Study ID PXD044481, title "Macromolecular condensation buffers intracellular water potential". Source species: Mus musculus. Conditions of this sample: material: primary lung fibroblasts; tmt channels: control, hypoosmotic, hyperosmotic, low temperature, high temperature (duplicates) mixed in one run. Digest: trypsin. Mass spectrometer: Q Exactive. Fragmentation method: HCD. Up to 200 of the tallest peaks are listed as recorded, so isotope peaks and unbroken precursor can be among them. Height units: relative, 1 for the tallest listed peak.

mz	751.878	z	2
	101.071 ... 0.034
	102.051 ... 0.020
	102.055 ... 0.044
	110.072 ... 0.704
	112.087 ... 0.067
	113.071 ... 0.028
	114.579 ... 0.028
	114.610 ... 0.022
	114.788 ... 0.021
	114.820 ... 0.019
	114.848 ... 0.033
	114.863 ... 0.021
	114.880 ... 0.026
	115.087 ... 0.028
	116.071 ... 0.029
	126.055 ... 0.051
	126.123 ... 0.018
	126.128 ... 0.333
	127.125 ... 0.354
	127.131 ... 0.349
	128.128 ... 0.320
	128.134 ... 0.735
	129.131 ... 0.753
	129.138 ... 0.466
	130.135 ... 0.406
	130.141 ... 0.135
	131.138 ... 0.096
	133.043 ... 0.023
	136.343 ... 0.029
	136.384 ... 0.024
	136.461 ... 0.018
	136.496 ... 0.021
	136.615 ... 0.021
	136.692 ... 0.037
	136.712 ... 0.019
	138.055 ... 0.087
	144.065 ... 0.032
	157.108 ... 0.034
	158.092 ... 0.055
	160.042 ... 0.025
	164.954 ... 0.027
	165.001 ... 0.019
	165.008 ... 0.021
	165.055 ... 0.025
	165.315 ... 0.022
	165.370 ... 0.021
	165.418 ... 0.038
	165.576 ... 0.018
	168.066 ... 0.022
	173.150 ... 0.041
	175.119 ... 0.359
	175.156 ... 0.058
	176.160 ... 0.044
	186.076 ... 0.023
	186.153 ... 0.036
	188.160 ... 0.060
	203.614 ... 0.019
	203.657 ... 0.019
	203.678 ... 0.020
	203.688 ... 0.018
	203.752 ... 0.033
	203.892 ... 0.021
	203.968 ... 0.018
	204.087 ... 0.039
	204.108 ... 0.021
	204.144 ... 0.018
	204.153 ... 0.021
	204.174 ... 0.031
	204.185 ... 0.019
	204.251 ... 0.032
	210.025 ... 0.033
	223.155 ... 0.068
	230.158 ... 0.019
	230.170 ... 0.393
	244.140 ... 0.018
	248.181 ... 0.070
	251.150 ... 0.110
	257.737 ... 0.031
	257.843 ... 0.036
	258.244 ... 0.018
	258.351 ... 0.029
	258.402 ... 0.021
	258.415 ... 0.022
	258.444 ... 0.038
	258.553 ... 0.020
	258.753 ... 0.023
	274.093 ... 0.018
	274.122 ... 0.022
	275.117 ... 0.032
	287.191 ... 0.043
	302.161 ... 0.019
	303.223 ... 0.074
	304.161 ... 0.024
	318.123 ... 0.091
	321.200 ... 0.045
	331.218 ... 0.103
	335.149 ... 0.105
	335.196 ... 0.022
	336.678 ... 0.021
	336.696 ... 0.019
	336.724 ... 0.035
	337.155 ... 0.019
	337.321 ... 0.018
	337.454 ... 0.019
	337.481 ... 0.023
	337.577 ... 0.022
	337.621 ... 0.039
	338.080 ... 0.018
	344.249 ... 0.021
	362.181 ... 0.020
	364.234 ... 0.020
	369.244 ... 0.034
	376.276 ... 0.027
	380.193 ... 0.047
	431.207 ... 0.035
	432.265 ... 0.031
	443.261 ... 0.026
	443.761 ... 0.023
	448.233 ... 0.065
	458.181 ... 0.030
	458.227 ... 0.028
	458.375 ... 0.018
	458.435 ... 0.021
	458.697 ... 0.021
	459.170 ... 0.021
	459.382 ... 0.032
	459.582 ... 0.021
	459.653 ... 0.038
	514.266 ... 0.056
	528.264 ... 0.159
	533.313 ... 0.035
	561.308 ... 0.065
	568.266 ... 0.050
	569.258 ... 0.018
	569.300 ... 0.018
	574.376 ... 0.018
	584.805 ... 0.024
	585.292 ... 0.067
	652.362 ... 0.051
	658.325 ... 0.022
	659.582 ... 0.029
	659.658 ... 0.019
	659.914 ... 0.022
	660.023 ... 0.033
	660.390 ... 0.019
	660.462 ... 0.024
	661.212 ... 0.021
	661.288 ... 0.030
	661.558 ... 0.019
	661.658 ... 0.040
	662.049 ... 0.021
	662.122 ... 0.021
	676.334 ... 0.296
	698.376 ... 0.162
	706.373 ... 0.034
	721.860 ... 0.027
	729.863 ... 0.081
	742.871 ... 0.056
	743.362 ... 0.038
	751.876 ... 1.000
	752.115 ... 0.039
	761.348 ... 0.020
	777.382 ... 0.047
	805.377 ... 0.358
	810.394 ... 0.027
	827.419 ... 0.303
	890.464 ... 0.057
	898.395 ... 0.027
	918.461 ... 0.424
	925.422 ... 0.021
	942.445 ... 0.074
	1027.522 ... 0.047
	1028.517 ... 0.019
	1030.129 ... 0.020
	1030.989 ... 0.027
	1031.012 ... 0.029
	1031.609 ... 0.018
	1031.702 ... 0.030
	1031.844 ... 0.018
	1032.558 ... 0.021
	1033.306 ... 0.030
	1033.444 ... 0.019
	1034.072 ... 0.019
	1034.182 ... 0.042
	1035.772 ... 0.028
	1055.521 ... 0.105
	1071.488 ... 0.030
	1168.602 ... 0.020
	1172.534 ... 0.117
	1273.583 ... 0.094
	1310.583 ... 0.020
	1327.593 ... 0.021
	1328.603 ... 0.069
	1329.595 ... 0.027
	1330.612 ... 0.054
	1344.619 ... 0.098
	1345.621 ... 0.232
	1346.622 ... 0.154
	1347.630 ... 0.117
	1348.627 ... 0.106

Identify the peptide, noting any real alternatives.
[TMT6plex]-TTEDELHIC[Carbamidomethyl]R, secure

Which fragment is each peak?
102.06  Imm-E
110.07  Imm-H
112.09  Imm-R-17
126.12  reporter ion
126.13  reporter ion
127.13  reporter ion
127.13  reporter ion
128.13  reporter ion
128.13  reporter ion
129.13  reporter ion
129.14  reporter ion
130.14  reporter ion
130.14  reporter ion
131.14  reporter ion
133.04  Imm-C(cam)
157.11  y1-18
158.09  y1-17
175.12  y1
223.16  internal LH-28
230.17  cleaved tag
251.15  internal LH
274.12  internal IC[Carbamidomethyl]
303.22  a1
318.12  y2-17
331.22  b1
335.15  y2
362.18  internal ELH-18
364.23  internal LHI
380.19  internal ELH
431.21  y3-17
432.27  b2
448.23  y3
528.26  b7(2+)
533.31  a3
561.31  b3
568.27  y4-17
584.81  b8(2+)
585.29  y4
658.33  b4-18
676.33  b4
698.38  y5
742.87  parent-18(2+)
743.36  parent-17(2+)
751.88  parent(2+)
777.38  a5
805.38  b5
810.39  y6-17
827.42  y6
890.46  a6
918.46  b6
925.42  y7-17
942.45  y7
1027.52  a7
1028.52  a7 iso1
1055.52  b7
1071.49  y8
1168.60  b8
1172.53  y9

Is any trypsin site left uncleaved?
Missed cleavages: none.